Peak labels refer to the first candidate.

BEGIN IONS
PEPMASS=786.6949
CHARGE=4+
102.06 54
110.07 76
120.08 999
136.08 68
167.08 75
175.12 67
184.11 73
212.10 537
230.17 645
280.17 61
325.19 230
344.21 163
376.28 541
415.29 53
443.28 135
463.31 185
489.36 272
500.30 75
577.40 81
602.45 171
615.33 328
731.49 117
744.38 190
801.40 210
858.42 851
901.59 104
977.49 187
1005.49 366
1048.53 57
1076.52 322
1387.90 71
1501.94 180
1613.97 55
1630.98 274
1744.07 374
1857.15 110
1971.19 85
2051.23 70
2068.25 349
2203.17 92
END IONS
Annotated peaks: imm E (102.06), imm F (120.08), internal PN-CO (184.11), internal PN (212.10), whole tag (230.17), internal PNI (325.19), b1 (344.21), y1 (376.28), a2 (415.29), b2 (443.28), y2 (489.36), b3 (500.30), y3 (602.45), b4 (615.33), y4 (731.49), b5 (744.38), b6 (801.40), b7 (858.42), y6 (901.59), a8 (977.49), b8 (1005.49), a9 (1048.53), b9 (1076.52), y8 (1387.90), y9 (1501.94), y10 (1630.98), y11 (1744.07), y12 (1857.15), y13 (1971.19), y14-NH3 (2051.23), y14 (2068.25)
First choice: (+229.16)-NVGDEGGFAPNILENK(+229.16)EGLELLK(+229.16) (0.99)
Elemental formula: C132[13C]12H234N31[15N]3O43; Matched intensity: 92%; Bond coverage: 20 of 22; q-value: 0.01; Taxon: Homo sapiens; Precursor neutral mass: 3142.750 Da; Peptide ends: one end was not made by the enzyme; Stretches of unproven order: K16-E17, G18-L19

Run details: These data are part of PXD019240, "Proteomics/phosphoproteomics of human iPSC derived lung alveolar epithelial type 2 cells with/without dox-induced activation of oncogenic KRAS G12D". Source species: Homo sapiens. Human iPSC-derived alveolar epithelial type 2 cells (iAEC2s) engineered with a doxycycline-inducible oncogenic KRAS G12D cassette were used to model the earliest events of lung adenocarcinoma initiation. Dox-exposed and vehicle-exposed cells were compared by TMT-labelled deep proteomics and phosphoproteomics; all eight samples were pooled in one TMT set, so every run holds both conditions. Recorded for this sample: strain: iPSC line with NKX2-1 GFP and SFTPC tdTomato reporters; material: iPSC-derived alveolar epithelial type 2 cells; genotype: doxycycline-inducible KRAS G12D in AAVS1; extract: whole proteome; tmt mix: doxycycline vs vehicle. Proteins were digested with trypsin. Which instrument? Q Exactive HF-X. Fragment m/z values are singly charged equivalents where a charge could be assigned, and as recorded otherwise.